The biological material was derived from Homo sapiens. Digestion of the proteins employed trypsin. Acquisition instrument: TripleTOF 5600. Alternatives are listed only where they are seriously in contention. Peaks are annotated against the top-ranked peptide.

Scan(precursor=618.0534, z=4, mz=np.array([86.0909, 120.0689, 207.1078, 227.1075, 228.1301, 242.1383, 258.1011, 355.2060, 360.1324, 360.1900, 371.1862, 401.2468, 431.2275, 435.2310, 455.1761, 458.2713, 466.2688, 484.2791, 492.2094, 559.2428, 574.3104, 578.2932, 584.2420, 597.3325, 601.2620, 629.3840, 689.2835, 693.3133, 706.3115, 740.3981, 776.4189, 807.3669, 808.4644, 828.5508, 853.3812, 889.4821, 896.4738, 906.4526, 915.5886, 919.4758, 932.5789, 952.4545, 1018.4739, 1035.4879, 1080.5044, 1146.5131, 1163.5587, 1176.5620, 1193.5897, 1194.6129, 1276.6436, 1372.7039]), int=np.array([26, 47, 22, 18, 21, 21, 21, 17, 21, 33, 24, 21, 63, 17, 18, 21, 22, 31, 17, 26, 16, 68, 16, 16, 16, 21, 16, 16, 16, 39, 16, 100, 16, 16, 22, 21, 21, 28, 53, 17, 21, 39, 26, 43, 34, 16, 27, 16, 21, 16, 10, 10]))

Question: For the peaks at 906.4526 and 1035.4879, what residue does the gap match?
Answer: Peak-to-peak difference 129.0353; matches glutamate (E), residue mass 129.0426.

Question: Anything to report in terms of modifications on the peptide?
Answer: Nope.

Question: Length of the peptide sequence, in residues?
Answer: 21 amino acid residues.

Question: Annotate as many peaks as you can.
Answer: 431.2275 y4, 578.2932 y5, 601.2620 b5-H2O, 689.2835 b6-NH3, 706.3115 b6, 807.3669 y7, 853.3812 b7, 906.4526 y8, 952.4545 b8, 1018.4739 y9-NH3, 1035.4879 y9, 1080.5044 b9, 1146.5131 y10-NH3, 1163.5587 y10, 1176.5620 b10-NH3, 1193.5897 b10, 1276.6436 y11, 1372.7039 y12-NH3

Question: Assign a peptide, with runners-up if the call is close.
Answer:
  FSQQQSFVQILQEVNDFAGQR, very strong, 99%